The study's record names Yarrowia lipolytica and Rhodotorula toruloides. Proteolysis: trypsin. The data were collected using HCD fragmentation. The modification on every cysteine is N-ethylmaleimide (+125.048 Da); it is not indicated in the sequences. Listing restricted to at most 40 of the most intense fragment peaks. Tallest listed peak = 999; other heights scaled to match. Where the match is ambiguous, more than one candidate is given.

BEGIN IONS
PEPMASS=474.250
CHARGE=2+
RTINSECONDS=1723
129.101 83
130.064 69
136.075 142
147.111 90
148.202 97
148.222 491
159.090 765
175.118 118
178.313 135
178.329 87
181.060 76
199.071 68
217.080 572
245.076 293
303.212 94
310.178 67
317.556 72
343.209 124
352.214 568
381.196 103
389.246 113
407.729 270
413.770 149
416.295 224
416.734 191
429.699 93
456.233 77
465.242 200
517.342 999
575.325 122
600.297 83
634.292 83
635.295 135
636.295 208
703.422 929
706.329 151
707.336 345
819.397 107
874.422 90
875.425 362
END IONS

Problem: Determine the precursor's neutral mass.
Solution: Computed: 946.485 Da. Method: (m/z − 1.00728) × 2.

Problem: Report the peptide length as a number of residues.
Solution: 7 residues in total.

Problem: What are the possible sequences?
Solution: DEWTIRK, 0.99

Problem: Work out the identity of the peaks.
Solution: 517.342 is y4 | 703.422 is y5 | 159.090 is imm(W) | 217.080 is a2 | 352.214 is y5^2+ | 245.076 is b2 | 407.729 is y6-H2O^2+ | 416.295 is y3 | 465.242 is precursor-H2O^2+ | 416.734 is y6^2+ | 343.209 is y5-H2O^2+ | 303.212 is y2 | 147.111 is y1 | 129.101 is y1-H2O

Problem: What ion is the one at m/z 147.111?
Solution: The signal at m/z 147.111 corresponds to y1, namely the last residue (K), charge 1+.

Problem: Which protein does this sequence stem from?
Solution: Pyridoxal phosphate-dependent transferase (FGENESH: predicted gene_8.130, A0A0K3CFD0, Rhodotorula toruloides), residues 102 to 108 (other genes whose proteins hold it: 2).